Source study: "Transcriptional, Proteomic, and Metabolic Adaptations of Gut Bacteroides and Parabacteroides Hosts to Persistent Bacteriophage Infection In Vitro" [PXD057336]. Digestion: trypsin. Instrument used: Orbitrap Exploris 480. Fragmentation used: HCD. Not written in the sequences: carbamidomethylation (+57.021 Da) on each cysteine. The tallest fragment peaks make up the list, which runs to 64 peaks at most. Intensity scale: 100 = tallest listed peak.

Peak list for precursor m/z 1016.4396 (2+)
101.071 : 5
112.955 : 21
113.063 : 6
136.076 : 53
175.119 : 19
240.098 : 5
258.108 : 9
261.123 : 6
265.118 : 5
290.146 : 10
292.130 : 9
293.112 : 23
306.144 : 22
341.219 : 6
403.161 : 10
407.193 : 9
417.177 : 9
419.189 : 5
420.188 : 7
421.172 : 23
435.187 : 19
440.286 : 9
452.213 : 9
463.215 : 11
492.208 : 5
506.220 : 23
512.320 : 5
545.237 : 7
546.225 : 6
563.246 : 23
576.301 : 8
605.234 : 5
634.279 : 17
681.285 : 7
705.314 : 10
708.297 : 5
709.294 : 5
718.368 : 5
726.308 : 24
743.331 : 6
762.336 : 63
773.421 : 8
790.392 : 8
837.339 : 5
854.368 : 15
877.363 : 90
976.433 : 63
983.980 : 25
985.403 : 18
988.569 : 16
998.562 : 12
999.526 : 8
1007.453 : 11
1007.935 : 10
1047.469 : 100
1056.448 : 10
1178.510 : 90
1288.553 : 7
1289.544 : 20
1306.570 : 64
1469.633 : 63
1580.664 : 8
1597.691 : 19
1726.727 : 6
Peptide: AAYEQYQMAVDGAQSEDR [99%]
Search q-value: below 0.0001
Neutral mass: 2030.865 Da
Fragment assignments: y1 (175.119) | y2 (290.146) | y3 (419.189) | y4 (506.220) | y5 (634.279) | y6 (705.314) | y7 (762.336) | y8 (877.363) | y9 (976.433) | y10 (1047.469) | y11 (1178.510) | y12 (1306.570) | y13 (1469.633) | y14 (1597.691) | y15 (1726.727) | b3 (306.144) | b4 (435.187) | b5 (563.246) | b6 (726.308) | b7 (854.368) | b8 (985.403) | b9 (1056.448) | y12-H2O (1288.553) | y12-NH3 (1289.544) | y14-NH3 (1580.664) | b4-H2O (417.177) | b5-H2O (545.237) | b5-NH3 (546.225) | b6-H2O (708.297) | b7-NH3 (837.339) | a4 (407.193) | precursor-NH3^2 (1007.935) | internal EQ-H2O (240.098) | internal EQ (258.108) | internal YE-CO (265.118) | internal QY (292.130) | internal YE (293.112) | internal YEQ-H2O (403.161) | internal QYQ (420.188) | internal YEQ (421.172) | internal AYEQ (492.208) | Q immonium (101.071) | Y immonium (136.076)